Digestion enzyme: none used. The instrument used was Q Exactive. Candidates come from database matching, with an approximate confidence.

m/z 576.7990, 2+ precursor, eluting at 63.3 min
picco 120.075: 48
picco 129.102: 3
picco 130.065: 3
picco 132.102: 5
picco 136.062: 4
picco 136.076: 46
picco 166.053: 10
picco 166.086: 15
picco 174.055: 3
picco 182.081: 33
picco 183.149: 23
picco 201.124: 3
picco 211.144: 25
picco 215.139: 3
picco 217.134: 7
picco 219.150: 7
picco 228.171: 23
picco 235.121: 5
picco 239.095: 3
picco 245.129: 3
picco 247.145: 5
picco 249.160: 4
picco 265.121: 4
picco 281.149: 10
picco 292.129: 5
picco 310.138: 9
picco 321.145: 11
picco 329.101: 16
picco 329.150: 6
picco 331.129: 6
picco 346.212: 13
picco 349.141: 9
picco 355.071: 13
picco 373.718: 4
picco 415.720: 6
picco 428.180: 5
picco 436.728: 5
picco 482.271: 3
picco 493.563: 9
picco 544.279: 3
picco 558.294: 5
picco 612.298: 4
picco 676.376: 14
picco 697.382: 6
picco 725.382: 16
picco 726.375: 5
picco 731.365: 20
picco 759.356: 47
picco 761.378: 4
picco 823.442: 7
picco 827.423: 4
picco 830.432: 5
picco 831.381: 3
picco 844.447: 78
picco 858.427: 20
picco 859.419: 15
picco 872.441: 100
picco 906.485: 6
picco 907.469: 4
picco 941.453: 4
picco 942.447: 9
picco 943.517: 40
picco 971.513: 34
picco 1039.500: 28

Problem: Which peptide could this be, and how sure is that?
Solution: LPDRGWFVY [secure]

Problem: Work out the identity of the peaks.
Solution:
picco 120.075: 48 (?)
picco 129.102: 3 (?)
picco 130.065: 3 (?)
picco 132.102: 5 (?)
picco 136.062: 4 (?)
picco 136.076: 46 (Y immonium)
picco 166.053: 10 (?)
picco 166.086: 15 (?)
picco 174.055: 3 (?)
picco 182.081: 33 (y(1))
picco 183.149: 23 (a(2))
picco 201.124: 3 (?)
picco 211.144: 25 (b(2))
picco 215.139: 3 (?)
picco 217.134: 7 (?)
picco 219.150: 7 (?)
picco 228.171: 23 (?)
picco 235.121: 5 (?)
picco 239.095: 3 (?)
picco 245.129: 3 (?)
picco 247.145: 5 (?)
picco 249.160: 4 (?)
picco 265.121: 4 (?)
picco 281.149: 10 (y(2))
picco 292.129: 5 (?)
picco 310.138: 9 (?)
picco 321.145: 11 (?)
picco 329.101: 16 (?)
picco 329.150: 6 (?)
picco 331.129: 6 (?)
picco 346.212: 13 (?)
picco 349.141: 9 (?)
picco 355.071: 13 (?)
picco 373.718: 4 (?)
picco 415.720: 6 (?)
picco 428.180: 5 (?)
picco 436.728: 5 (b(7)²⁺)
picco 482.271: 3 (b(4))
picco 493.563: 9 (?)
picco 544.279: 3 (?)
picco 558.294: 5 (?)
picco 612.298: 4 (?)
picco 676.376: 14 (?)
picco 697.382: 6 (?)
picco 725.382: 16 (?)
picco 726.375: 5 (?)
picco 731.365: 20 (?)
picco 759.356: 47 (internal PDRGWF)
picco 761.378: 4 (?)
picco 823.442: 7 (?)
picco 827.423: 4 (y(6))
picco 830.432: 5 (?)
picco 831.381: 3 (?)
picco 844.447: 78 (a(7))
picco 858.427: 20 (?)
picco 859.419: 15 (?)
picco 872.441: 100 (b(7))
picco 906.485: 6 (?)
picco 907.469: 4 (?)
picco 941.453: 4 (?)
picco 942.447: 9 (y(7))
picco 943.517: 40 (a(8))
picco 971.513: 34 (b(8))
picco 1039.500: 28 (y(8))